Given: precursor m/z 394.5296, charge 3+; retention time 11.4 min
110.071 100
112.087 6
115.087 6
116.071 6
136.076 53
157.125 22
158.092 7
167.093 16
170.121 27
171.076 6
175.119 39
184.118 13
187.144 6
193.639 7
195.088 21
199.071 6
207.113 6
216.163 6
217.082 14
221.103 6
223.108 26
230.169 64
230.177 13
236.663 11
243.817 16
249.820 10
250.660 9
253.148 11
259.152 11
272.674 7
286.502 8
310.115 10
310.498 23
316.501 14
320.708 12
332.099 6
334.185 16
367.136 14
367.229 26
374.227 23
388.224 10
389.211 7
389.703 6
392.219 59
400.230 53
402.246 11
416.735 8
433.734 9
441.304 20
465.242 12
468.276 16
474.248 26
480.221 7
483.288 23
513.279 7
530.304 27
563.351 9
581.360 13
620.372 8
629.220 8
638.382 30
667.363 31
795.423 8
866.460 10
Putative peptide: (+229.16)-HTLGHGDES (0.99)
Modified residues: a TMT 6/10/11-plex tag on the N-terminus | Formula: C46[13C]4H77N14[15N]O18 | Theoretical neutral mass: 1180.5676 Da | Precursor error: -0.5 ppm | Intensity explained: 33% | Cleavages seen: 7 of 8 | Protein match: Ferritin heavy chain (Fth1, P09528) | Location: 174-182 | Measured neutral mass: 1180.567 Da
Peak assignments: 367.229 = b1, 184.118 = b1^2+, 468.276 = b2, 581.360 = b3, 638.382 = b4, 388.224 = b5^2+, 416.735 = b6^2+, 474.248 = b7^2+, 217.082 = y2-H2O, 563.351 = b3-H2O, 620.372 = b4-H2O, 465.242 = b7-H2O^2+, 310.115 = int. HGD, 367.136 = int. GHGD, 110.071 = Imm-H, 230.169 = intact tag

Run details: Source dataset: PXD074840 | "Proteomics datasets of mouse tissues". The sample analysed here came from Mus musculus. Sample details: strain: C57BL/6N; sex: male and female mixed in TMT set. Peptides were produced with trypsin as the protease. Fragmentation by HCD; spectra measured on Orbitrap Exploris 240.